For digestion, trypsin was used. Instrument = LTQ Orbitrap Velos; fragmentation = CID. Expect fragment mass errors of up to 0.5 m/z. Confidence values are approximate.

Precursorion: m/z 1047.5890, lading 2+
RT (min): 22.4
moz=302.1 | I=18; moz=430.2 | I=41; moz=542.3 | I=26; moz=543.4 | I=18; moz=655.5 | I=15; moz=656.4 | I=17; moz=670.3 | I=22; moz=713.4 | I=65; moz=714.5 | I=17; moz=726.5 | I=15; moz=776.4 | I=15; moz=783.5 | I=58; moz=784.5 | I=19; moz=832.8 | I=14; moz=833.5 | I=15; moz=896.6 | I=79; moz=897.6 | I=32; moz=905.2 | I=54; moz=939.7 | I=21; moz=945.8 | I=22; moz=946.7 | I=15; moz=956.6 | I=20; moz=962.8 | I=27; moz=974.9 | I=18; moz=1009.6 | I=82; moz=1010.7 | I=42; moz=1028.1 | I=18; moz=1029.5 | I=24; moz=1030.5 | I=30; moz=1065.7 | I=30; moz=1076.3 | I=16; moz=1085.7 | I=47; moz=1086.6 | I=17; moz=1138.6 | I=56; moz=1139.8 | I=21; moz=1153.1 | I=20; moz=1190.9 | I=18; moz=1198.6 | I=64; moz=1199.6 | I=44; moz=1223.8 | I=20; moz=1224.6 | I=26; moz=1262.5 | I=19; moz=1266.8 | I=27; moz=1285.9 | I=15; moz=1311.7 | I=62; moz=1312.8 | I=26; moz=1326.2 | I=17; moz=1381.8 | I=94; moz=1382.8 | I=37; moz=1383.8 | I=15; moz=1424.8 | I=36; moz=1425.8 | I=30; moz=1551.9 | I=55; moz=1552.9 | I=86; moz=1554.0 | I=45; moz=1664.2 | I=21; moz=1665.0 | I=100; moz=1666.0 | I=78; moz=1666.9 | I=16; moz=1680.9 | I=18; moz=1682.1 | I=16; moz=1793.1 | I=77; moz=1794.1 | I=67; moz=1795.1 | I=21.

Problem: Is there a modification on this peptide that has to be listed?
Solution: No modifications to list.

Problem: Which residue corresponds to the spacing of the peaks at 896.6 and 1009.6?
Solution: The spacing comes out at 113.0. That corresponds to leucine or isoleucine (L/I), residue mass 113.1.

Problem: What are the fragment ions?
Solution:
m/z 302.1: y2
m/z 430.2: y3
m/z 542.3: b5
m/z 543.4: y4
m/z 656.4: y5
m/z 670.3: b7
m/z 713.4: y6
m/z 714.5: y6 iso1
m/z 776.4: b15²⁺
m/z 783.5: b8
m/z 784.5: b8 iso1
m/z 896.6: b9
m/z 897.6: b9 iso1
m/z 905.2: y16²⁺
m/z 945.8: b18²⁺
m/z 956.6: y8
m/z 962.8: y17²⁺
m/z 1009.6: b10
m/z 1010.7: b10 iso1
m/z 1085.7: y9
m/z 1086.6: y9 iso1
m/z 1138.6: b11
m/z 1198.6: y10
m/z 1199.6: y10 iso1
m/z 1266.8: b12
m/z 1311.7: y11
m/z 1312.8: y11 iso1
m/z 1381.8: b13
m/z 1382.8: b13 iso1
m/z 1424.8: y12
m/z 1425.8: y12 iso1
m/z 1551.9: b15
m/z 1552.9: y14
m/z 1554.0: y14 iso1
m/z 1665.0: b16
m/z 1666.0: b16 iso1
m/z 1680.9: y15
m/z 1682.1: y15 iso1
m/z 1793.1: b17
m/z 1794.1: b17 iso1

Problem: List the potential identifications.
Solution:
  GIDKQGALLLEQDGIIKPW | 99%

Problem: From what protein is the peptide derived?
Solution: Bifunctional ligase/repressor BirA (birA, P06709, Escherichia coli), residues 291 to 309.